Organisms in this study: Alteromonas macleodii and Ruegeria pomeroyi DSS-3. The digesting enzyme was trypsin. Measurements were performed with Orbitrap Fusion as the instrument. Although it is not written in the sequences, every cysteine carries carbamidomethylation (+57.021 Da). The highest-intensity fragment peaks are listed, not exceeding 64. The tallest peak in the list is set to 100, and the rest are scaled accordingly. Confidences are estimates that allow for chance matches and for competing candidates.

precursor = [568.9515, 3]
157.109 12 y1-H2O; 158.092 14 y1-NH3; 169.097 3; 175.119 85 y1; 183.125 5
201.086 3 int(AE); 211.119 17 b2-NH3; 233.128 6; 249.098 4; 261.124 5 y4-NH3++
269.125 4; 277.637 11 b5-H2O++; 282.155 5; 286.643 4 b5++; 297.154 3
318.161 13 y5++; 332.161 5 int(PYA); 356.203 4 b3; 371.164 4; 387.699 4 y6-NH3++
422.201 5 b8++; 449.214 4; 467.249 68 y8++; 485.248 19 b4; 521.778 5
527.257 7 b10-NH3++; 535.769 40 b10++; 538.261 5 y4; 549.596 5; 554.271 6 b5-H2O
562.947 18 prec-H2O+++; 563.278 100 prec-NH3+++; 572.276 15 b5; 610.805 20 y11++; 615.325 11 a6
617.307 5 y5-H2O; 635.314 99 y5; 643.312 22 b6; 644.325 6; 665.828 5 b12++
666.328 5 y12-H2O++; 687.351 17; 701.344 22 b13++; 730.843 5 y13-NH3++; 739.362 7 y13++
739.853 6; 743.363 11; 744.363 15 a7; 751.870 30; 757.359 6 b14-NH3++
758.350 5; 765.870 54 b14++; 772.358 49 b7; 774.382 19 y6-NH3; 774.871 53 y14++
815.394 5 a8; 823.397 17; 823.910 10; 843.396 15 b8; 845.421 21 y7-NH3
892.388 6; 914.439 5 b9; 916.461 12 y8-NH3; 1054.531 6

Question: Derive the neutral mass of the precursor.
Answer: That works out to 1703.833 Da: (m/z − 1.00728) × 3.

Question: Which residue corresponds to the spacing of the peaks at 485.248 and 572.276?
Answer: A residue mass of 87.032, that of serine (S), matches the observed gap of 87.028.

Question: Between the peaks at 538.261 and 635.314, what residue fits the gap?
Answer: Gap: 97.053 | Match: proline (P) | Residue mass: 97.053

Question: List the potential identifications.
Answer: RAQESAEAARPYAER, confident, 99%

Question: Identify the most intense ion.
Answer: m/z 563.278 is assigned as prec-NH3+++, that is, the whole peptide after loss of ammonia.

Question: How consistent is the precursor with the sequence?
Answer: Against the calculated m/z of 568.9519, the error is -0.7 ppm.

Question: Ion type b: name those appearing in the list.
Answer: b3, b4, b5, b6, b7, b8, b9, b10, b12, b13 and b14.

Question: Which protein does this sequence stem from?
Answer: ATP synthase gamma chain (atpG, Q5LNP0, Ruegeria pomeroyi), residues 34 to 48.